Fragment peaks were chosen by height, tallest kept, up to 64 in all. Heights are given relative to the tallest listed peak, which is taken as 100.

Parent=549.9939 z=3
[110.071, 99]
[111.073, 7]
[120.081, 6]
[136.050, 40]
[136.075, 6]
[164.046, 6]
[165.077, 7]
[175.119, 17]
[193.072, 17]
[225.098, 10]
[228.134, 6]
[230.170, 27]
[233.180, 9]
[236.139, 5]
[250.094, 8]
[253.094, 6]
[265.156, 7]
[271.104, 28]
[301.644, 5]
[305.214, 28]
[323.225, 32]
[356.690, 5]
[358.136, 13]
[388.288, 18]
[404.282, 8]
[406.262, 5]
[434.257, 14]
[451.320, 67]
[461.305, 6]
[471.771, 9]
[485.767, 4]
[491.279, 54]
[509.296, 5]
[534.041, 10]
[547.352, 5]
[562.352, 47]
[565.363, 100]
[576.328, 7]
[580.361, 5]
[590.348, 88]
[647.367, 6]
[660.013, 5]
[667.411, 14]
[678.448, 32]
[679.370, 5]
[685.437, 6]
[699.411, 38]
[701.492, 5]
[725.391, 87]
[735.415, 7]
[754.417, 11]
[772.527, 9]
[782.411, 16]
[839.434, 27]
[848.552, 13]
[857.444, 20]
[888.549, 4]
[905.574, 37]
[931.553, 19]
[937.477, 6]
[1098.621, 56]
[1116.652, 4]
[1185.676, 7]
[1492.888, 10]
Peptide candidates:
- (tmtpro)-EGVH(ox)GGLINK(tmtpro) [good]
Chemical formula: C60[13C]14H124N16[15N]4O21
Theoretical neutral mass: 1646.9601 Da
Mass error: -0.1 ppm
Share of listed intensity explained: 59%
Protein: Profilin-1 (Pfn1, P62962)
Position in protein: 117-126
Neutral mass: 1646.960 Da
Order not fixed by the main ion series: none
Peak annotations: 110.071 (imm(H)) | 111.073 (imm(H) isotope) | 228.134 (int(IN)) | 305.214 (cleaved tag) | 406.262 (a1) | 434.257 (b1) | 451.320 (y1) | 485.767 (b7^2+) | 491.279 (b2) | 547.352 (y2-H2O) | 562.352 (a3) | 565.363 (y2) | 590.348 (b3) | 678.448 (y3) | 725.391 (b4-H2O) | 782.411 (b5-H2O) | 839.434 (b6-H2O) | 848.552 (y5) | 857.444 (b6) | 888.549 (y6-NH3) | 905.574 (y6)

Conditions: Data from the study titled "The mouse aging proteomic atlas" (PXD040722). The sample comes from Mus musculus. The sample: strain: C57BL/6J; genotype: wild type; mixed in run: ages 6, 15, 24 and 30 months. Digestion of the proteins employed trypsin. The instrument was Orbitrap Fusion Lumos.